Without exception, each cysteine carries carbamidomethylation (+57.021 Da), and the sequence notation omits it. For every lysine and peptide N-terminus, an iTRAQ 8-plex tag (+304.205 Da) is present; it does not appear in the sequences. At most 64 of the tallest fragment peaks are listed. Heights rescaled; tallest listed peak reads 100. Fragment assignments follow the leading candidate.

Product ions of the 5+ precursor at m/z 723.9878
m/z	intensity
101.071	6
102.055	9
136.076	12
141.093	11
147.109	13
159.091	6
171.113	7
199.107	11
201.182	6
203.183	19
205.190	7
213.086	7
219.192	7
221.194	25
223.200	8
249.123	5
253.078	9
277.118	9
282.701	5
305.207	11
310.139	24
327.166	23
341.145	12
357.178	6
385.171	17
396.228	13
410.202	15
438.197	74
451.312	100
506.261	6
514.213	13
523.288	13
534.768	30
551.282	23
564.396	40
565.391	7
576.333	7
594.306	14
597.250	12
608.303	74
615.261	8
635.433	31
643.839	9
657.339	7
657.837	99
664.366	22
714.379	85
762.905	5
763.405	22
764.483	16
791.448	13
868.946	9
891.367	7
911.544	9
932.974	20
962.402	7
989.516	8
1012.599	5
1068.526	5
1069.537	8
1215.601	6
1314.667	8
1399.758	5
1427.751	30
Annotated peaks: {"101.071": "Imm-Q", "102.055": "Imm-E", "136.076": "Imm-Y", "171.113": "int PT-CO", "199.107": "int PT", "213.086": "int PD", "249.123": "int TF", "277.118": "int FE", "282.701": "y2++", "310.139": "int PPD", "341.145": "int PDQ", "357.178": "int DQI", "385.171": "int PTGE", "438.197": "int PPDQ", "451.312": "y1", "506.261": "b6++", "514.213": "int PTGEE", "534.768": "b7++", "551.282": "int PPDQI", "564.396": "y2", "576.333": "b2", "608.303": "b8++", "615.261": "int PTGEET", "635.433": "y3", "657.837": "b9++", "664.366": "int PPDQII", "714.379": "b10++", "762.905": "b11++", "763.405": "y11++", "764.483": "y4", "868.946": "b13++", "911.544": "y5", "932.974": "b14++", "989.516": "b15++", "1012.599": "y6", "1068.526": "b7", "1215.601": "b8", "1314.667": "b9", "1399.758": "a10", "1427.751": "b10"}
Rank 1: RDTGNYGFVLPPDQIIPTGEETFEALK [0.99]
Mods: only the fixed ones
Formula: C150[13C]14H255N39[15N]2O50
Monoisotopic mass: 3614.9082 Da
Explained intensity: 77%
Protein match: Carboxypeptidase B (C7M84_024973, A0A3R7SYN4)
Species: Penaeus vannamei
Neutral mass: 3614.903 Da
Termini: one end was not made by the enzyme
Stretches of unproven order: R1-D2, T3-Y6, P12-D13, P17-E21

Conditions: Organism: Penaeus vannamei. Proteolysis was carried out with trypsin. Mass spectrometer: Q Exactive HF.